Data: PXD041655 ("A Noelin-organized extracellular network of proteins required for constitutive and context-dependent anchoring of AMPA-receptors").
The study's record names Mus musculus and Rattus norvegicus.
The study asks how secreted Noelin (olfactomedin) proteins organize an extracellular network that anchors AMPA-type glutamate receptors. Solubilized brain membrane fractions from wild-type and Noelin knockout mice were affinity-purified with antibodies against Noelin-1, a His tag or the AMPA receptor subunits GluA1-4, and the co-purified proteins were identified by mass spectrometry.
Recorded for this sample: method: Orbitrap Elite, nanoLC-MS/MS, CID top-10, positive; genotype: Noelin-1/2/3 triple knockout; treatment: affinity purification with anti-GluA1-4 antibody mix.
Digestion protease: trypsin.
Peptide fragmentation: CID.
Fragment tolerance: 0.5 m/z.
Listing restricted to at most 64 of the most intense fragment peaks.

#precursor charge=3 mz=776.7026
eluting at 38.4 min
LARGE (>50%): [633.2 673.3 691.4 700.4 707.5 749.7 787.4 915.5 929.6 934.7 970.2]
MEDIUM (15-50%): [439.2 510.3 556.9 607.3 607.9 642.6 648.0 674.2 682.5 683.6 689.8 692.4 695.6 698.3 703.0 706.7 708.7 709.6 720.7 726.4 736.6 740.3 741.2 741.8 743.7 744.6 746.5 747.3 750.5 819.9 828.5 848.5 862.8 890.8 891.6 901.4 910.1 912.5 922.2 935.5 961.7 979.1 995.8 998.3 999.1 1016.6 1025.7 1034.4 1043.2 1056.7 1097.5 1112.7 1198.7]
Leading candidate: NT[+27.9949]QNFKPAPATNTQNYATYR
Estimated confidence: 45%
Also possible: [+27.9949]-NTQNFKPAPATNTQNYATYR 40%
Fragment annotation for the leading candidate: 787.4 y6; 929.6 b8; 700.4 y12(2+); 707.5 b13(2+); 673.3 y5; 915.5 y7; 633.2 b5; 510.3 y4; 848.5 y15(2+); 910.1 b16(2+); 1043.2 y18(2+); 698.3 b13-18(2+); 1097.5 b10; 922.2 y16(2+); 1016.6 y8; 979.1 y17(2+); 1198.7 b11; 828.5 b15(2+); 674.2 y5+i; 439.2 y3; 648.0 b12-18(2+)